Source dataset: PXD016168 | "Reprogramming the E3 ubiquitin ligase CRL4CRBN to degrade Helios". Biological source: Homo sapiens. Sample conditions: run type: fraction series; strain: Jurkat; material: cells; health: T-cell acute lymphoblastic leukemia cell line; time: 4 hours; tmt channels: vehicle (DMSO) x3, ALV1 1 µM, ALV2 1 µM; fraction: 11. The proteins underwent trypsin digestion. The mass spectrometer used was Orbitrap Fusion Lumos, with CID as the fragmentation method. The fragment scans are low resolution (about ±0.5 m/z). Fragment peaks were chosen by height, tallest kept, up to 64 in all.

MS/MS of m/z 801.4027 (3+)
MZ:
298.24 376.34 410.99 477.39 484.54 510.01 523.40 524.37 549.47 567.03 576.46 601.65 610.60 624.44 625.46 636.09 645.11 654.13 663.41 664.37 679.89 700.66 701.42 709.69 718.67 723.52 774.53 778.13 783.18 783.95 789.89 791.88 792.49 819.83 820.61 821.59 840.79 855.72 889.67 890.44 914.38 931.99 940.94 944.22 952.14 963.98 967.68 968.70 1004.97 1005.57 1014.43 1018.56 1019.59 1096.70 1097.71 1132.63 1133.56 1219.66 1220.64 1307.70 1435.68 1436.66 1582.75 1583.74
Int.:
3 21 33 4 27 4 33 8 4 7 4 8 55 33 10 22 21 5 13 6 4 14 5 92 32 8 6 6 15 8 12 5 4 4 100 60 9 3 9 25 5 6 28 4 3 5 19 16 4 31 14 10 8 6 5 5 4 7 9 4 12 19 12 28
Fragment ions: 376.34 y1, 410.99 y5^2+, 484.54 y6^2+, 523.40 y2, 524.37 y2 13C, 549.47 b3, 567.03 b8^2+, 610.60 b9^2+, 624.44 y3, 625.46 y3 13C, 636.09 y9^2+, 645.11 b10-H2O^2+, 654.13 b10^2+, 663.41 b4, 664.37 b4 13C, 709.69 b11-H2O^2+, 718.67 b11^2+, 723.52 y4, 783.18 b12-H2O^2+, 791.88 b12^2+, 820.61 y5, 821.59 y5 13C, 840.79 b13^2+, 889.67 b6 or b14^2+, 967.68 y6, 1004.97 b16-H2O^2+, 1014.43 b16^2+, 1018.56 b7, 1019.59 b7 13C, 1096.70 y7, 1097.71 y7 13C, 1132.63 b8, 1133.56 b8 13C, 1219.66 b9, 1435.68 b11, 1582.75 b12
Proposed sequence: [TMT6plex]-GFDNPEENSSEFPVTFK[TMT6plex] (99%)
Molecular formula: C103[13C]8H162N22[15N]2O35; Calculated monoisotopic mass: 2401.1844 Da; Precursor mass error: +0.8 ppm; Matched intensity: 73%; Protein: MAX gene-associated protein (MGA, Q8IWI9); Position in protein: 2119-2135; Organism: Homo sapiens; Precursor neutral mass: 2401.186 Da